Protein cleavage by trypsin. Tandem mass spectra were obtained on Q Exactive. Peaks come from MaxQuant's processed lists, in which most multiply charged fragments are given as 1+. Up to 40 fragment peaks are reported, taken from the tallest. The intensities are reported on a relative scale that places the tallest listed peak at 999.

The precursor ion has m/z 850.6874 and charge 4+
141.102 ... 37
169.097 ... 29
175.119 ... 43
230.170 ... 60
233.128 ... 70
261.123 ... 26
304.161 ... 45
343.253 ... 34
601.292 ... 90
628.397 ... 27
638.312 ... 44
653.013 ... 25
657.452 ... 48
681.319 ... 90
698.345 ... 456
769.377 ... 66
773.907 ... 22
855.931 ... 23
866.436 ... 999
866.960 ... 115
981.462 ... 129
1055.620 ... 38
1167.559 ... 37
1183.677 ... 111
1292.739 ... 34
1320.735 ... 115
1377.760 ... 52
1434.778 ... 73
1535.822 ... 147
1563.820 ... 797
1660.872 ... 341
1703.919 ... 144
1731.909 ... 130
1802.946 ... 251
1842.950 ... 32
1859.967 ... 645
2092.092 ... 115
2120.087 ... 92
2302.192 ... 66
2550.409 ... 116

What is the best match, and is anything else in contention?
(tmt)-RLEWLQQHGGEPAAGPYLSVDPAPPAEER (confidence 0.99)

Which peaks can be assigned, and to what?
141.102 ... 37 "PA-CO internal"
169.097 ... 29 "PA internal"
175.119 ... 43 "y1"
230.170 ... 60 "cleaved tag"
233.128 ... 70 "PY-CO internal"
261.123 ... 26 "PY internal"
304.161 ... 45 "y2"
343.253 ... 34 "?"
601.292 ... 90 "y5"
628.397 ... 27 "b3"
638.312 ... 44 "?"
653.013 ... 25 "b16+++"
657.452 ... 48 "?"
681.319 ... 90 "y6-NH3"
698.345 ... 456 "y6"
769.377 ... 66 "y7"
773.907 ... 22 "b11-NH3++"
855.931 ... 23 "?"
866.436 ... 999 "y8"
866.960 ... 115 "?"
981.462 ... 129 "y9"
1055.620 ... 38 "b6"
1167.559 ... 37 "y11"
1183.677 ... 111 "b7"
1292.739 ... 34 "a8"
1320.735 ... 115 "b8"
1377.760 ... 52 "b9"
1434.778 ... 73 "b10"
1535.822 ... 147 "a11"
1563.820 ... 797 "b11"
1660.872 ... 341 "b12"
1703.919 ... 144 "a13"
1731.909 ... 130 "b13"
1802.946 ... 251 "b14"
1842.950 ... 32 "b15-NH3"
1859.967 ... 645 "b15"
2092.092 ... 115 "a17"
2120.087 ... 92 "b17"
2302.192 ... 66 "b19-H2O"
2550.409 ... 116 "?"

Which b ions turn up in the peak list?
b3, b6, b7, b8, b9, b10, b11, b12, b13, b14, b15, b16 and b17.

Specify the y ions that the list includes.
y1, y2, y5, y6, y7, y8, y9 and y11.

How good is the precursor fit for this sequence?
The theoretical m/z is 850.6875, which gives an error of -0.2 ppm.

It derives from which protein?
Deoxyhypusine hydroxylase (DOHH, Q9BU89), residues 128 to 156.